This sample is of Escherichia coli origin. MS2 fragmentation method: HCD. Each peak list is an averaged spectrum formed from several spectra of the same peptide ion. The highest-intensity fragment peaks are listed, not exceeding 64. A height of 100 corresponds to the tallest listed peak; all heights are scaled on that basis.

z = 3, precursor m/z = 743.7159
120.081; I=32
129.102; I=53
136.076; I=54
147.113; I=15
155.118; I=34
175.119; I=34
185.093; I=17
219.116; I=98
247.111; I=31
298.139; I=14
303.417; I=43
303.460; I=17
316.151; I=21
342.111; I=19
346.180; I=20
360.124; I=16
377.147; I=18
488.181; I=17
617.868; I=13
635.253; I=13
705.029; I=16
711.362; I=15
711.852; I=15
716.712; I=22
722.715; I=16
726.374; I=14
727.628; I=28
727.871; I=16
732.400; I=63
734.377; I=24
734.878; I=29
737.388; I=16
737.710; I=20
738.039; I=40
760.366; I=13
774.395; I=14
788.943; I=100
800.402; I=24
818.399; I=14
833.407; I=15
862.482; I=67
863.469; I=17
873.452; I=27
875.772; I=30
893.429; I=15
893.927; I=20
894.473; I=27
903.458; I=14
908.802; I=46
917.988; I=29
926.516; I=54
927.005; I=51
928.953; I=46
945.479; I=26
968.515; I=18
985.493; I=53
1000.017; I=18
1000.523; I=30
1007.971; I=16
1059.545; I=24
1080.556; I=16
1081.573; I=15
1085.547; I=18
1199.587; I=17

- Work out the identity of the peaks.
  175.119,y1
617.868,y10^2
732.400,y12^2
788.943,y13^2
862.482,y14^2
926.516,y15^2
1000.017,y16^2
711.852,b12^2
917.988,y15-NH3^2
360.124,b3-H2O
488.181,b4-H2O
635.253,b5-H2O
737.710,parent-H2O^3
738.039,parent-NH3^3
377.147,TM(+15.99)Q internal
120.081,immonium F
136.076,immonium Y
927.005,y15^2 M+1
1000.523,y16^2 M+1

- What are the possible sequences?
  ETM(+15.99)QFLNDRLASYLEKVR [0.99]

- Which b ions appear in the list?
  b12.